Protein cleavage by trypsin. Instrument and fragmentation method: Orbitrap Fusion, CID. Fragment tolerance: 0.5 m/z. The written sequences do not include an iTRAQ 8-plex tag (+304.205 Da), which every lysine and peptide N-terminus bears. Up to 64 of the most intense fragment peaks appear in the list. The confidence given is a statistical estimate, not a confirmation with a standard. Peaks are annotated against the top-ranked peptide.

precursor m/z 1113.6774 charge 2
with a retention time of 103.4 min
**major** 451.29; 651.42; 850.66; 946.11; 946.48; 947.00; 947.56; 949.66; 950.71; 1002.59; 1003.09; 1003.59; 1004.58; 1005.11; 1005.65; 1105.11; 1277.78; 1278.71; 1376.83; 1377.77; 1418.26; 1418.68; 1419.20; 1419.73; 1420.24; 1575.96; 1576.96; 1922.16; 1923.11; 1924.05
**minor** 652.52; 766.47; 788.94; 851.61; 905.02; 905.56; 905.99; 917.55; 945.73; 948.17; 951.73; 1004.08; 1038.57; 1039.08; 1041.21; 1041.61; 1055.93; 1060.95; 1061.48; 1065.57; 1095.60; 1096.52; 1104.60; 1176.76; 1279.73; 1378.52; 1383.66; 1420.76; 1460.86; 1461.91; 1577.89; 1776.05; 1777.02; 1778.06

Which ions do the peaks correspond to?
y1 +K 451.29
y3 +TV 651.42
y4 +D 766.47
y8 1277.78
y9 +V 1376.83
y10++ +K 905.02
b2 +LK 850.66
b3 +V 949.66
b7 1460.86
b8 +D 1575.96
b10 +TV 1776.05
precursor-H2O++ 1104.60
y3 13C 652.52
b2 13C 851.61
b3 13C 950.71
y8 13C 1278.71
y9 13C 1377.77
b8 13C 1576.96
b10 13C 1777.02

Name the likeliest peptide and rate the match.
LKVPEWVDTVK (prob. 98%)

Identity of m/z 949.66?
m/z 949.66 = b3; the first 3 residues (LKV), charge 1+.